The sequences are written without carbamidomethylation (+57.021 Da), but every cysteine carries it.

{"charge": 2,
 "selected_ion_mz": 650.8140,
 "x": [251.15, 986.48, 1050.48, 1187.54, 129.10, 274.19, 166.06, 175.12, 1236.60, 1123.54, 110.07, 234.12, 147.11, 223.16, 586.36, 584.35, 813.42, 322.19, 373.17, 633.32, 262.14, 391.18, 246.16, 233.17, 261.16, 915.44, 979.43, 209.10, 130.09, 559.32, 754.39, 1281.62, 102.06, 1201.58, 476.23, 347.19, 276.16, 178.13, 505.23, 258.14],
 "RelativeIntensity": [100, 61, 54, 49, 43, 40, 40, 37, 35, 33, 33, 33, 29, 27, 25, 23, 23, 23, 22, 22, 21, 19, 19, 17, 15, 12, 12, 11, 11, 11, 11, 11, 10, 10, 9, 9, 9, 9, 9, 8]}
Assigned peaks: {"y1 +K": 147.11, "y2 +E": 276.16, "y3 +A": 347.19, "y4 +E": 476.23, "y8": 979.43, "y9 +A": 1050.48, "y10 +H": 1187.54, "b2 +LH": 251.15, "b3 +A": 322.19, "y1-H2O": 129.10, "y1-NH3": 130.09, "y2-H2O": 258.14, "y8-CH4SO": 915.44, "y9-CH4SO": 986.48, "y10-CH4SO": 1123.54, "a2": 223.16, "imm(E)": 102.06, "imm(H)": 110.07}
Plausible peptides: {"LHAEM(+15.99)VQEAEK": "high, 99%"}
Modified residues: oxidation on M5
Calculated monoisotopic mass: 1299.6129 Da
Precursor mass error: +0.4 ppm
Cleavages seen: 7 of 10
Taxon: Streptomyces rimosus
Measured neutral mass: 1299.613 Da

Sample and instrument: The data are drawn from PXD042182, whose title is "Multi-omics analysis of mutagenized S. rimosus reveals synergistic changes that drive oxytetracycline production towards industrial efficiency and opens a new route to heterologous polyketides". Organism of origin: Streptomyces rimosus subsp. rimosus. The sample: material: cells. Digestion enzyme: trypsin. For these measurements the instrument was Q Exactive HF. Fragment m/z values are singly charged equivalents where a charge could be assigned, and as recorded otherwise.